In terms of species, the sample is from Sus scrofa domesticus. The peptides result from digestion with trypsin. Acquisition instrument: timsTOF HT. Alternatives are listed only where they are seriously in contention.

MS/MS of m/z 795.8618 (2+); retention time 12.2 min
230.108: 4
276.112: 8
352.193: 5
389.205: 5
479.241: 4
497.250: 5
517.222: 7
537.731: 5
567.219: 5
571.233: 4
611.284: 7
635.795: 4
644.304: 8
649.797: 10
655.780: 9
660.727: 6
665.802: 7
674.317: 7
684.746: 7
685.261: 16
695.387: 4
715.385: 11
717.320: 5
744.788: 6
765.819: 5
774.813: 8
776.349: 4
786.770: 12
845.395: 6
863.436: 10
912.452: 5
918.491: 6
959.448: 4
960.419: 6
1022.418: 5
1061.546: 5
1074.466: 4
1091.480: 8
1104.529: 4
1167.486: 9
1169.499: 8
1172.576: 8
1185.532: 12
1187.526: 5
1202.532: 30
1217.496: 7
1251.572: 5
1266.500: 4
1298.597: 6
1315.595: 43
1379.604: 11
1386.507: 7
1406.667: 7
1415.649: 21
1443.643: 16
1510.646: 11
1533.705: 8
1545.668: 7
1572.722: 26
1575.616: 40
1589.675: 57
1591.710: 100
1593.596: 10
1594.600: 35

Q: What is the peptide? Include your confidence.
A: ENPRNFSDNQLQE
Estimated confidence: 0.99

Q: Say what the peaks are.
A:
389.205,y3
479.241,b4-H2O
497.250,b4
537.731,b9(2+)
611.284,b5
649.797,b11-NH3(2+)
665.802,y11-NH3(2+)
674.317,y11(2+)
845.395,b7
960.419,b8
1074.466,b9
1202.532,b10
1298.597,b11-NH3
1315.595,b11
1443.643,b12

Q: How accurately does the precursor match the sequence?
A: By calculation the m/z is 795.8608, which means an error of +1.3 ppm.

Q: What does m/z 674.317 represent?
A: The peak at m/z 674.317 is assigned to y11(2+), which represents the last 11 residues (PRNFSDNQLQE), charge 2+.

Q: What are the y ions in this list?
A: y3 and y11.